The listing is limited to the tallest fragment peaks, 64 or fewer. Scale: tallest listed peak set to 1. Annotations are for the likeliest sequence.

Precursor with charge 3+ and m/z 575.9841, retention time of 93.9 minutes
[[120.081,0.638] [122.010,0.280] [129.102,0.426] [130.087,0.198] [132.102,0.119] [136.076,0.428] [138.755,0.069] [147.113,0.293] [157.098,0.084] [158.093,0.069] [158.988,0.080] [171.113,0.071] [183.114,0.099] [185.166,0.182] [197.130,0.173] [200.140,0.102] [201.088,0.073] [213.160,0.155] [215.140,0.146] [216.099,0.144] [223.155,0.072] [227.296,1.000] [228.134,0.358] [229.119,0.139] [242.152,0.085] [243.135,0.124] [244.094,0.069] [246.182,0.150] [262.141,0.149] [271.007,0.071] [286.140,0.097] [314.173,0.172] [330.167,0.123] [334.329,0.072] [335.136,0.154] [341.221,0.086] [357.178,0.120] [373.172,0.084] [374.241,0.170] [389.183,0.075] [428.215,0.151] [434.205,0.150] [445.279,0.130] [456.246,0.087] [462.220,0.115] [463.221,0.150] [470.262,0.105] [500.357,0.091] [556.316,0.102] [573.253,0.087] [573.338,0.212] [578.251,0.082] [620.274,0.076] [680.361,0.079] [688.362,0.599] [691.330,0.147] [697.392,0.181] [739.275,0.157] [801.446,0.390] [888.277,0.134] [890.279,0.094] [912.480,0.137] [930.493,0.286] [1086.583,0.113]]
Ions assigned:
147.113,y(1)
246.182,y(2)
374.241,y(4)
445.279,y(5)
573.338,y(6)
688.362,y(7)
801.446,y(8)
930.493,y(9)
1086.583,y(11)
228.134,b(2)
341.221,b(3)
470.262,b(4)
697.392,b(7)
129.102,y(1)-H2O
130.087,y(1)-NH3
556.316,y(6)-NH3
912.480,y(9)-H2O
680.361,b(7)-NH3
200.140,a(2)
286.140,internal GVE
314.173,internal LEA
357.178,internal NLE
428.215,internal NLEA
Peptide: LNLEAVGVELDQAGAVK
Match probability: 0.99
Modified residues: none; Calculated mass: 1724.9309 Da; Share of listed intensity explained: 42%; Observed mass: 1724.930 Da

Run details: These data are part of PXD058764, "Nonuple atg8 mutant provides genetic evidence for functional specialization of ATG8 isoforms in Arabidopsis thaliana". The sample derives from Arabidopsis thaliana. Cleaved with trypsin. Instrument used: Orbitrap Exploris 480. Fragmentation used: HCD.